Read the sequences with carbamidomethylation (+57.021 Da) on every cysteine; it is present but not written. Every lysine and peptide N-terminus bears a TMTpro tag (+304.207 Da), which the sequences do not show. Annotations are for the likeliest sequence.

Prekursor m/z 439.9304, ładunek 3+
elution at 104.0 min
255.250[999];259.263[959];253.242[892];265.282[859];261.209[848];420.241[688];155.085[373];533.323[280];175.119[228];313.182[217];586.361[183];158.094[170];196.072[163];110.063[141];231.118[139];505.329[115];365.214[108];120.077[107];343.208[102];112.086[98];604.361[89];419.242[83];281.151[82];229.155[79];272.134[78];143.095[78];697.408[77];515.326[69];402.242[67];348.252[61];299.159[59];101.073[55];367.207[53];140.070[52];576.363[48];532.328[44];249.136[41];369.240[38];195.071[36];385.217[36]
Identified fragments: 175.119: y1, 402.242: y3, 515.326: y4, 586.361: y5, 420.241: b1, 533.323: b2, 604.361: b3, 158.094: y1-NH3, 272.134: y2-NH3, 385.217: y3-NH3, 697.408: y6-NH3, 505.329: a2, 576.363: a3, 112.086: immonium R-NH3
Proposed sequence: DLAQALINR
Confidence: confident, 99%
Chemical formula: C51[13C]7H101N15[15N]2O17 | Theoretical neutral mass: 1316.7737 Da | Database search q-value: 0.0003 | Protein: Nucleolar protein 1 (Nop2, G3GUM9) | Residues: 305-313 | Species: Cricetulus griseus | Observed mass: 1316.769 Da | Order not fixed by the main ion series: I7-N8

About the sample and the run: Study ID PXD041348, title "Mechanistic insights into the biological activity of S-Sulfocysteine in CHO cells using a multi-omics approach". Species sampled: Cricetulus griseus. Protease used: trypsin. What were the spectra measured on? timsTOF Pro.